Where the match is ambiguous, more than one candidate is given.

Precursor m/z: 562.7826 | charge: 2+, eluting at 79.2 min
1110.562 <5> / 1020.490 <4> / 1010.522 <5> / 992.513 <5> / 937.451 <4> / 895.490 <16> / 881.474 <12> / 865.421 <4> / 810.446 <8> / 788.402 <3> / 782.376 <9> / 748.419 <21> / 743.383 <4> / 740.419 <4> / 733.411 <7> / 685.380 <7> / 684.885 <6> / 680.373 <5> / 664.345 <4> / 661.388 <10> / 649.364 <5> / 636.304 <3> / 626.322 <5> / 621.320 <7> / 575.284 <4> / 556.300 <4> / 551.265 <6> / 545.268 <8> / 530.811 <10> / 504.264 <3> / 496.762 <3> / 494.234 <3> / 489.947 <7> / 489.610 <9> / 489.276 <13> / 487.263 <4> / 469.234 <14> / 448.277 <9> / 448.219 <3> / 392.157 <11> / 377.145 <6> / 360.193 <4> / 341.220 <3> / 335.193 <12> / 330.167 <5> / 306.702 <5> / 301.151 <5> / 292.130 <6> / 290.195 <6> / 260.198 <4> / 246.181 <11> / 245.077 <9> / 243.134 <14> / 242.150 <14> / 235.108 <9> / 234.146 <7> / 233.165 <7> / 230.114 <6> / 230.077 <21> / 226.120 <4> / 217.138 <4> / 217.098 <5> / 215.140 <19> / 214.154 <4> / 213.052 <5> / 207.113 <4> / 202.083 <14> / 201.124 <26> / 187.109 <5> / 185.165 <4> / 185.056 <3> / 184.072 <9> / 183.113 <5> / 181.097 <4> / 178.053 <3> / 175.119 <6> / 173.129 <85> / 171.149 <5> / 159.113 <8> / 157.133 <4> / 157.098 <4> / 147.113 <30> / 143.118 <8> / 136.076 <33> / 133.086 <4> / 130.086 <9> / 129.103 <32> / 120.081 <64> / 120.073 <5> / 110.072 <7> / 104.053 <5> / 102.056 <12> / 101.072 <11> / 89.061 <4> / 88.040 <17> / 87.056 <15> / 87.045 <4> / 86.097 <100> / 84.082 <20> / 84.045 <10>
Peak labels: {"84.082": "imm. K-NH3", "86.097": "imm. L/I", "87.056": "a_1", "88.040": "imm. D", "120.081": "imm. F", "129.103": "y_1-H2O", "130.086": "y_1-NH3", "147.113": "y_1", "202.083": "a_2", "213.052": "b_2-NH3", "230.077": "b_2", "234.146": "y_2", "301.151": "internal-SNV", "335.193": "y_3", "377.145": "b_3", "448.219": "internal-FSNV", "448.277": "y_4", "661.388": "y_6", "748.419": "y_7", "895.490": "y_8", "992.513": "y_9-H2O", "1010.522": "y_9"}
Best hit: NDFSNVLTSK (very strong, 99%)
Precursor error: -0.3 ppm | Intensity explained: 41% | Bond coverage: 8 of 9 | Protein match: Pre-mRNA-splicing factor RSE1 (RSE1, Q04693) | Residues the ladder does not order: N5-V6

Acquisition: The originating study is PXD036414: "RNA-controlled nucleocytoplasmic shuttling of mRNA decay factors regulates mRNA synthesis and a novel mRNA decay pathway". Organism(s): Saccharomyces cerevisiae. The sample: treatment: anti-FLAG pull-down (bait Xrn1-FLAG); extract: SDS-PAGE in-gel tryptic digest. Protease used: trypsin. Peptides were fragmented with HCD and the spectra were recorded on Q Exactive.